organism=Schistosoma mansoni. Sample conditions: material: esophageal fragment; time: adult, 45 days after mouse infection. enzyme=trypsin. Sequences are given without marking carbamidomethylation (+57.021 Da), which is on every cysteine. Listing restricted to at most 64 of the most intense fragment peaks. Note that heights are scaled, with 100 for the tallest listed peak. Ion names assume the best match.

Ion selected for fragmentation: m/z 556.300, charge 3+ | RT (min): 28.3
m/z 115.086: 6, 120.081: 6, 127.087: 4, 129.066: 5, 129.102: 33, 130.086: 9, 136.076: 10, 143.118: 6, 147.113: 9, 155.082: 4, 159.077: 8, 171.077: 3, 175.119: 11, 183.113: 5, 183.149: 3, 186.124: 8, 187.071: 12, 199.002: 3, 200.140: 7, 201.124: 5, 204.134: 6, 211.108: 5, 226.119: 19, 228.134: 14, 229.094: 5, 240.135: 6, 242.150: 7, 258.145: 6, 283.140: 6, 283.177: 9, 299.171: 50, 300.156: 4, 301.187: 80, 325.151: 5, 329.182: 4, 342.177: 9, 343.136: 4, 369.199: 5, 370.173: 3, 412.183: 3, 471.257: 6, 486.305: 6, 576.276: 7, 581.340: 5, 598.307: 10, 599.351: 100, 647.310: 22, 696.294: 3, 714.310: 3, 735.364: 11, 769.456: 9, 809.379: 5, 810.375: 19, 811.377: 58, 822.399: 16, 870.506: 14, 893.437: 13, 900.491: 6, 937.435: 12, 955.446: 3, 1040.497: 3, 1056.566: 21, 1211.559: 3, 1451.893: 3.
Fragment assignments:
147.113	y1+ +K
204.134	y2+ +G
301.187	y3+ +P
486.305	y5+ +GK
599.351	y6+ +P[Oxidation]
769.456	y8+ +GL
870.506	y9+ +T
1056.566	y11+ +GE
129.066	b2+ +AG
242.150	b3+ +L
329.182	b4+ +S
955.446	b11+
129.102	y1-H2O+
130.086	y1-NH3+
186.124	y2-H2O+
283.177	y3-H2O+
937.435	b11-H2O+
240.135	int(GLS-H2O)
258.145	int(GLS)
283.140	int(GPQ)
299.171	int(P[Oxidation]GK)
370.173	int(SGPQ)
412.183	int(PQGE)
Assignment: AGLSGPQGETGLP[Oxidation]GKPGK [very likely]
Explained intensity: 53%
Protein: Fibrillar collagen NC1 domain-containing protein (G4VFE1)
Residues: 770-787
Neutral mass: 1665.878 Da
Order not fixed by the main ion series: A1-G2, G5-Q7, G8-E9, G14-K15